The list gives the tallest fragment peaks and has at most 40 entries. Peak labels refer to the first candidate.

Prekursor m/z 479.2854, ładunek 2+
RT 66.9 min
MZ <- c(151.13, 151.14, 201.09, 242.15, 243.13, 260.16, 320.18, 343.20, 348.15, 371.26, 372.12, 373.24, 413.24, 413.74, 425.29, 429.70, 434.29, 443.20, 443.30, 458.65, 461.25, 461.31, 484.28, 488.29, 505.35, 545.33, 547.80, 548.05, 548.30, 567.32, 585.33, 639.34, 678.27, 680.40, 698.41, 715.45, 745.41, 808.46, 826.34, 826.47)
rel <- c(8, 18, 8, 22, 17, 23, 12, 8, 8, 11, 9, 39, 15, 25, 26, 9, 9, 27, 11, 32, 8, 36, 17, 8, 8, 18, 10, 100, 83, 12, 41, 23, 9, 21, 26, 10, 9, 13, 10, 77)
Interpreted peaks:
826.47	b8
585.33	b6
373.24	y3
698.41	b7
260.16	y2
242.15	y2-H2O
680.40	b7-H2O
545.33	y5
484.28	b5
243.13	y2-NH3
413.24	b4
808.46	b8-H2O
567.32	b6-H2O
745.41	y7
343.20	internal-TIQ
Call: VLAEATIQL
Assignment confidence: 98%
Runners-up: n/a
Modified residues: none
Chemical formula: C43H76N10O14
Monoisotopic mass: 956.5542 Da
Mass error: +2.1 ppm
Intensity explained: 41%
Taxon: Homo sapiens
Precursor neutral mass: 956.556 Da
Residues whose order the peaks leave open: V1-L2, A3-E4

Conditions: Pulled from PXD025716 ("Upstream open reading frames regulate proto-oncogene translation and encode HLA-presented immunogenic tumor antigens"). Sample from Homo sapiens. Experimental condition: material: CD34-enriched hematopoietic progenitor cells from mobilized blood; clinical group: benign (no hematological malignancy); extract: HLA class I peptides (W6/32 immunoaffinity); method: nano-LC-MS/MS, Orbitrap Fusion Lumos, CID, positive. Proteolytic digestion was not part of the sample preparation. The fragmentation method was CID.